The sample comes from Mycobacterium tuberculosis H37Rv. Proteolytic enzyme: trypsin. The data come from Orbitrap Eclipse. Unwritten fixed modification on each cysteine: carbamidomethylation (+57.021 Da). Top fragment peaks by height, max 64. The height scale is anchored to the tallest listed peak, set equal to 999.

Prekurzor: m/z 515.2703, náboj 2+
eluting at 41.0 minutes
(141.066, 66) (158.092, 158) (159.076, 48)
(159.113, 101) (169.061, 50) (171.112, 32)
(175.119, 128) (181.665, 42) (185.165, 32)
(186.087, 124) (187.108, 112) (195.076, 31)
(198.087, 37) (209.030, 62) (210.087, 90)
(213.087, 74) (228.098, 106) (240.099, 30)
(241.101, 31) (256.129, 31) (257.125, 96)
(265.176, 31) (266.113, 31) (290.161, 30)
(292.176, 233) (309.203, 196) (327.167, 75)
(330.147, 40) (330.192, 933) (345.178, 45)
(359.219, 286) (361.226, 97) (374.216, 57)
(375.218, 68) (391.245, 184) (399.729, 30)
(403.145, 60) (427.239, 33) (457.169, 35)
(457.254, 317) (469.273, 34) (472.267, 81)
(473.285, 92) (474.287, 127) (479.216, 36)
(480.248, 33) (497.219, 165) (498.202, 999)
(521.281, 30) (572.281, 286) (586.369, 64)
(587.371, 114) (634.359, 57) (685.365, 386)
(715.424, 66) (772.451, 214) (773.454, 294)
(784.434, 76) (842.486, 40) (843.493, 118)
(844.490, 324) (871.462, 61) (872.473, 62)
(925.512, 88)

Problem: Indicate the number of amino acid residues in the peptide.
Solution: 11 residues in total.

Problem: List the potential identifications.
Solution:
  ASSVLDGGPAR, 99%

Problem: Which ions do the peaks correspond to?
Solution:
141.066  b2-18
158.092  y1-17
159.076  b2
175.119  y1
228.098  b3-18
327.167  b4-18
345.178  b4
457.254  y5
572.281  y6
685.365  y7
784.434  y8
871.462  y9
872.473  y9 isotope
Probably co-isolated: NAAGQIVAAGR, 2+, precursor 514.29. Ions: b2 186.087, b3 257.125, y4 374.216, y5 473.285, y6 586.369, y9 842.486